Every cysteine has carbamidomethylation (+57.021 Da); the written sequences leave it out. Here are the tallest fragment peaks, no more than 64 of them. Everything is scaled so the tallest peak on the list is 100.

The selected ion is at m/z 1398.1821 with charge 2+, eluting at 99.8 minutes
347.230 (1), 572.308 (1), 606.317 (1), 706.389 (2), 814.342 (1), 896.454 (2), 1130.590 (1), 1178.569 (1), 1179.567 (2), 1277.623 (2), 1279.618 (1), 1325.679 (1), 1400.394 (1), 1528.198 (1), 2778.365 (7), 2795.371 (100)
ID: QLPTPDIMQLWGDAVFYNPDFISK
Chance of being right: 0.60
Not ruled out: other 0.40
Precursor neutral mass: 2794.350 Da
Assigned peaks: [(2795.371, "precursor"), (1277.623, "y22++"), (706.389, "y6"), (896.454, "b8"), (347.230, "y3"), (1178.569, "y20++")]

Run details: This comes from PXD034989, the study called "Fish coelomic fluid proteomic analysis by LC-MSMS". Digestion protease: trypsin. Source instrument: timsTOF Pro.